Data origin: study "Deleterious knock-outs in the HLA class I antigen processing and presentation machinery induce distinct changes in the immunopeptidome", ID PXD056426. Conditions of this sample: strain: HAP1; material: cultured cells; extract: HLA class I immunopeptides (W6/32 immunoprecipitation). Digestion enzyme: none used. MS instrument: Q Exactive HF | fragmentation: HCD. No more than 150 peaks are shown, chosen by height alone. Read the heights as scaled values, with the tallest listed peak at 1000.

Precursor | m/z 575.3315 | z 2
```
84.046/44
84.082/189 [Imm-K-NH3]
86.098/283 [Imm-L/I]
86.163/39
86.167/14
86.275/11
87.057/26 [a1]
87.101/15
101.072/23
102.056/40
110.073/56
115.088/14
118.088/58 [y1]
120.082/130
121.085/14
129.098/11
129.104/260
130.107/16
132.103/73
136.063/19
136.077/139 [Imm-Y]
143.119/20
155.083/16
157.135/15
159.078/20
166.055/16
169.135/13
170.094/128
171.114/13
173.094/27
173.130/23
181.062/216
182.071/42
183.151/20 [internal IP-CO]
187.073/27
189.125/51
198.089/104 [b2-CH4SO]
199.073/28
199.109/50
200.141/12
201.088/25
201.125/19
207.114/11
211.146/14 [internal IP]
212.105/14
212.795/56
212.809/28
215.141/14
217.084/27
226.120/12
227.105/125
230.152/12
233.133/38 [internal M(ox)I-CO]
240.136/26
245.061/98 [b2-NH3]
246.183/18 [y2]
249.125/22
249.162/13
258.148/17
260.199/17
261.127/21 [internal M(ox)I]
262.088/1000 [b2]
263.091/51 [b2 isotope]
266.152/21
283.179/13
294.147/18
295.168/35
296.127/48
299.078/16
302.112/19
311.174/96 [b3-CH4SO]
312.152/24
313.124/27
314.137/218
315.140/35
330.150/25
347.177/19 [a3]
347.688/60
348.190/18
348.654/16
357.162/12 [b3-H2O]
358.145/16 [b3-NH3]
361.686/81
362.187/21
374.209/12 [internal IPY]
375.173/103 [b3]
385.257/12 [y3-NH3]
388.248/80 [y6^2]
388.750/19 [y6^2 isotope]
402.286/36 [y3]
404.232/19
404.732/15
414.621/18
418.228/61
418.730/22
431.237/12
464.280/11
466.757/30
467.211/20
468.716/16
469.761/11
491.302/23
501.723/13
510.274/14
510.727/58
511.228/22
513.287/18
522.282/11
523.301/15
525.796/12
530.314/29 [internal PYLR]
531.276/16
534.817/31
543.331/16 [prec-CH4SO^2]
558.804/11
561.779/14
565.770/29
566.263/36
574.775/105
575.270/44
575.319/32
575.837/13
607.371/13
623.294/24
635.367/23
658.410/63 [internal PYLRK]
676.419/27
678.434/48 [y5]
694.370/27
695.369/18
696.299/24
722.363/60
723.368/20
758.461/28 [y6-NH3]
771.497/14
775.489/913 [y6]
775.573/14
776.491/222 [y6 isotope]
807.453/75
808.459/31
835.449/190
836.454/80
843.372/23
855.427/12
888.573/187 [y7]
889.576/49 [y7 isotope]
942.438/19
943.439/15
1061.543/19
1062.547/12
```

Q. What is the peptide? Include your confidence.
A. NM(ox)IPYLRKV
Certainty: 0.99

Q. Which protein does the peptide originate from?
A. Kinetochore-associated protein 1 (KNTC1, P50748), residues 1990 to 1998.

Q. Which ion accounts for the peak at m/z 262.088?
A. m/z 262.088: b2, the first 2 residues (NM), charge 1+.

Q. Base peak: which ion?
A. The peak at m/z 262.088 comes from b2, that is, the first 2 residues (NM), charge 1+.

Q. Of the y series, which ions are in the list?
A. y1, y2, y3, y5, y6 and y7.